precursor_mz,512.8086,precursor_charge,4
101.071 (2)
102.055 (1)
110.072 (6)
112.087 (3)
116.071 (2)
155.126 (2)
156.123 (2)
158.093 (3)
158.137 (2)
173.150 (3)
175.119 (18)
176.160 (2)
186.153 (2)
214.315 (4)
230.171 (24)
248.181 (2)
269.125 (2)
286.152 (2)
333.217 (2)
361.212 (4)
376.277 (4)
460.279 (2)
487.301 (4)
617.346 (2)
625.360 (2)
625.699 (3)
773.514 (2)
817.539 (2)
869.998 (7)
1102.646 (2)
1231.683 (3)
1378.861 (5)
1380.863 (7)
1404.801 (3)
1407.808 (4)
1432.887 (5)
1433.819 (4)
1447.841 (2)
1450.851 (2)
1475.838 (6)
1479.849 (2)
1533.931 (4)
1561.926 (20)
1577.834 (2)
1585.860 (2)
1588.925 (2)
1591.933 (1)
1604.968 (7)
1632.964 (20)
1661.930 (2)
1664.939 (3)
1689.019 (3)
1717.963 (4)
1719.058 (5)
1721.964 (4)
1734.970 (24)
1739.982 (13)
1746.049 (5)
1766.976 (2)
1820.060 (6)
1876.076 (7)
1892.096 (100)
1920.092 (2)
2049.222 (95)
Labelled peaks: 101.071 is imm Q; 102.055 is imm E; 112.087 is imm R-NH3; 158.093 is y1-NH3; 175.119 is y1; 230.171 is whole tag; 286.152 is y2-NH3; 333.217 is a1; 361.212 is b1; 460.279 is b2; 487.301 is y4; 817.539 is b3; 1102.646 is y7; 1231.683 is y8; 1432.887 is b6; 1533.931 is a7; 1561.926 is b7; 1604.968 is a8; 1632.964 is b8; 1746.049 is b9
Putative peptide: (+229.16)-MVK(+229.16)EK(+229.16)EEAIQR, near certain, 99%
Elemental formula: C81[13C]12H161N20[15N]3O25S | Monoisotopic mass: 2047.2068 Da | Share of listed intensity explained: 27% | Cleavages seen: 9 of 10 | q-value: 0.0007 | Species: Homo sapiens | Order not shown by the fragments: K5-E6

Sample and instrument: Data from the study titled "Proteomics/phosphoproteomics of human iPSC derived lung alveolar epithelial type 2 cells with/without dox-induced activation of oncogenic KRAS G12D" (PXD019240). Taxon: Homo sapiens. Sample details: strain: iPSC line with NKX2-1 GFP and SFTPC tdTomato reporters; material: iPSC-derived alveolar epithelial type 2 cells; genotype: doxycycline-inducible KRAS G12D in AAVS1; extract: whole proteome; tmt mix: doxycycline vs vehicle. Digestion: trypsin. What were the spectra measured on? Q Exactive HF-X. These are deconvoluted peaks, so an ion of higher charge, the precursor included, can appear at its 1+ m/z.